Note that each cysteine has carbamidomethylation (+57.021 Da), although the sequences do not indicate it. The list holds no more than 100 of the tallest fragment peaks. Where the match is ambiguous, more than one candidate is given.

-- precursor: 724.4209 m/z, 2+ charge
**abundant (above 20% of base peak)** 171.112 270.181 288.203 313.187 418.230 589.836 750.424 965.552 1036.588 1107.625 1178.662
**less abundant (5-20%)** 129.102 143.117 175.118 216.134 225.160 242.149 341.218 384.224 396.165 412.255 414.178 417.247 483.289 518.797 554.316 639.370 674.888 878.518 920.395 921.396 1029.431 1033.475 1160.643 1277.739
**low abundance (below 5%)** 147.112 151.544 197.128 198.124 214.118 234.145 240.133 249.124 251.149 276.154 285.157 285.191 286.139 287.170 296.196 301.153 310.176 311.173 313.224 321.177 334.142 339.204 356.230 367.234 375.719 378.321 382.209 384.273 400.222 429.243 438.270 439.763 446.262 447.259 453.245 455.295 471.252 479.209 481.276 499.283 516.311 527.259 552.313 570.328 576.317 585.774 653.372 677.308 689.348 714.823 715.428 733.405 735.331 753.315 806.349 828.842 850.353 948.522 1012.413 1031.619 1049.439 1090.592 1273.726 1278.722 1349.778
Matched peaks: 143.117 a2; 171.112 b2; 175.118 y1; 198.124 internal SK-18; 214.118 internal AAA; 216.134 internal SK; 242.149 internal AVA; 270.181 b3; 287.170 internal ASK; 288.203 y2; 301.153 internal AAAS; 313.187 internal SKP; 313.224 a4; 341.218 b4; 384.224 internal ASKP; 400.222 y3-17; 412.255 b5; 417.247 y3; 439.763 y7(2+); 455.295 a6; 483.289 b6; 499.283 y4-17; 516.311 y4; 518.797 y9(2+); 552.313 b7-18; 554.316 y10(2+); 570.328 b7; 576.317 internal PHVEI; 589.836 y11(2+); 639.370 y12(2+); 653.372 y5; 674.888 y13(2+); 733.405 y6-17; 750.424 y6; 878.518 y7; 948.522 y8-17; 965.552 y8; 1036.588 y9; 1090.592 y10-17; 1107.625 y10; 1160.643 b12; 1178.662 y11; 1273.726 b13; 1277.739 y12
ID: VAVAAASKPHVEIR (99%)
Mods: none
Precursor error: -2.4 ppm
Bond coverage: 13 of 13
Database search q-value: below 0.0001
Source protein: Cellular retinoic acid-binding protein 1 (CRABP1, P29762)
Taxon: Homo sapiens
Observed mass: 1446.827 Da
Order taken from the database: none
Another precursor seems to contribute: EFHLNESGDPSSK/2 at m/z 723.83, with 147.112 y1; 234.145 y2; 321.177 y3; 414.178 b3; 418.230 y4; 527.259 b4; 677.308 y7; 806.349 y8; 920.395 y9; 1029.431 b9; 1033.475 y10

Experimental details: The sample originates from Homo sapiens. Experimental condition: material: retinal pigment epithelium, organelle-enriched fraction; clinical group: early AMD (Minnesota Grading System stage 2). Digestion protease: trypsin. The experiment used Orbitrap Fusion Lumos as its mass spectrometer.